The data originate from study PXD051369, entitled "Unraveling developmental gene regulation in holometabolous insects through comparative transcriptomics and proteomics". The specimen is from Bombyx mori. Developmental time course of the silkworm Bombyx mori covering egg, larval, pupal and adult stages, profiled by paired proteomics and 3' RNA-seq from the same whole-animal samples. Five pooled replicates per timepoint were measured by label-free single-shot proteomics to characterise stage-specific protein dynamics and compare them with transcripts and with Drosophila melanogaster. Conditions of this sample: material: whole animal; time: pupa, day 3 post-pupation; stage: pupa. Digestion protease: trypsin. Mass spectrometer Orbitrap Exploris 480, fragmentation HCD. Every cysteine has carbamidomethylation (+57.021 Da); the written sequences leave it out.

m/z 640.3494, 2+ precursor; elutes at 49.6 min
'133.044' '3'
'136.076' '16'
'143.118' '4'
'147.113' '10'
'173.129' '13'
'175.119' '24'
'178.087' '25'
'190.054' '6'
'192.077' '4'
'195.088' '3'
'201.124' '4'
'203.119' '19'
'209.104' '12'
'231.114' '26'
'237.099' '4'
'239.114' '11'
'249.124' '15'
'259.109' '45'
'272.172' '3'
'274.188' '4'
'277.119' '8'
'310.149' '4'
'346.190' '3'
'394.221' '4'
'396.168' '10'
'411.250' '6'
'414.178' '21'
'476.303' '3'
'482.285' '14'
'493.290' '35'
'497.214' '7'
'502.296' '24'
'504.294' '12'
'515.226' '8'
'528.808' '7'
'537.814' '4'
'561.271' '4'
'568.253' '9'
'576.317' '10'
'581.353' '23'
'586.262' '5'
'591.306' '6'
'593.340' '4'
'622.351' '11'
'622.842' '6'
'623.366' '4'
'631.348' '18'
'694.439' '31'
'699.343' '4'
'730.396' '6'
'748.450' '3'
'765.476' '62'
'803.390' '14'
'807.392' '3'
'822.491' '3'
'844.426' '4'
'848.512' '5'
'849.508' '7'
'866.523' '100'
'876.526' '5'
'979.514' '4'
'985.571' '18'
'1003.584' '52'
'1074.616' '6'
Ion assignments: 136.076 is imm Y | 175.119 is y1 | 178.087 is a1 | 209.104 is int AH | 239.114 is int HT | 249.124 is a2 | 259.109 is b2-H2O | 274.188 is y2 | 277.119 is b2 | 394.221 is y3-NH3 | 396.168 is b3-H2O | 411.250 is y3 | 414.178 is b3 | 482.285 is y4 | 493.290 is y9-H2O²⁺ | 497.214 is b4-H2O | 502.296 is y9²⁺ | 515.226 is b4 | 528.808 is y10-H2O²⁺ | 537.814 is y10²⁺ | 568.253 is b5-H2O | 581.353 is y5 | 586.262 is b5 | 631.348 is parent-H2O²⁺ | 694.439 is y6 | 699.343 is b6 | 748.450 is y7-NH3 | 765.476 is y7 | 848.512 is y8-H2O | 866.523 is y8 | 985.571 is y9-H2O | 1003.584 is y9 | 1074.616 is y10
Proposed sequence: (ac)-YAHTAIVAHVR (prob. 90%)
Molecular formula: C58H90N18O15
Precursor error: +0.7 ppm
Share of listed intensity explained: 75%
Backbone bonds with an ion: 10 of 10
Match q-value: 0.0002
Order taken from the database: none